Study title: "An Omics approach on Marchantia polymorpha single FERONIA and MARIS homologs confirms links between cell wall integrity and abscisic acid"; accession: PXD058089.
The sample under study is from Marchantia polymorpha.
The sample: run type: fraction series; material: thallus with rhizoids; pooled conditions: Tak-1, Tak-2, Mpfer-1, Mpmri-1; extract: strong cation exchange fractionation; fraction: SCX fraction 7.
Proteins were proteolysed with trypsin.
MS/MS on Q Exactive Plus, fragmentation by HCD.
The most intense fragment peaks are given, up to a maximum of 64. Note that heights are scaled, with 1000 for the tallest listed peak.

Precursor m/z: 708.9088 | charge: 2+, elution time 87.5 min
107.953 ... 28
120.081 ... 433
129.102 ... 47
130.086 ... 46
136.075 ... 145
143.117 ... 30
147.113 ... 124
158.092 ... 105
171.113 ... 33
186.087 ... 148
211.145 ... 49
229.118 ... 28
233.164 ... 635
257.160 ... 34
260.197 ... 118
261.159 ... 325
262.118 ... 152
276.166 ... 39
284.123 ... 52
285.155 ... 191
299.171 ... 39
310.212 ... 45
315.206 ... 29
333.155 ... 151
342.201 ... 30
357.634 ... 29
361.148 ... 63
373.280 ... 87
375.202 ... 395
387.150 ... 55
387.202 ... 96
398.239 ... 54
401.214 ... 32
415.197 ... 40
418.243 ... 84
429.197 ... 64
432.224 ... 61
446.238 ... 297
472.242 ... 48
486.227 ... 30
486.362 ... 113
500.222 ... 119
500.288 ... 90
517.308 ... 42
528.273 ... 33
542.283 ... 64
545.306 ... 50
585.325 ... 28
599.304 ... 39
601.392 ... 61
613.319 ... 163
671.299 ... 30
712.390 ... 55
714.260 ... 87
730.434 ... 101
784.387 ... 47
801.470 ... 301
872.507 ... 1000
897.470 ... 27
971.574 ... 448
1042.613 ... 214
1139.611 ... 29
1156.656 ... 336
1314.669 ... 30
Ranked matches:
1. LFNAVAAEDLIIK - 99%
Mods: none | Chemical formula: C66H109N15O19 | Bonds covered: 11 of 12 | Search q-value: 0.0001 | Observed mass: 1415.803 Da | Residues the ladder does not order: L1-F2
What each peak is: 147.113: y1; 260.197: y2; 373.280: y3; 486.362: y4; 601.392: y5; 730.434: y6; 801.470: y7; 872.507: y8; 971.574: y9; 1042.613: y10; 1156.656: y11; 261.159: b2; 375.202: b3; 446.238: b4; 545.306: b5; 129.102: y1-H2O; 130.086: y1-NH3; 1139.611: b11-H2O; 233.164: a2; 418.243: a4; 143.117: AV-CO internal; 158.092: NA-CO internal; 171.113: AV internal; 186.087: NA internal; 229.118: DL internal; 262.118: FN internal; 285.155: NAV internal; 333.155: FNA internal; 342.201: DLI internal; 387.150: AAED internal; 429.197: AEDL internal; 432.224: FNAV internal; 120.081: F immonium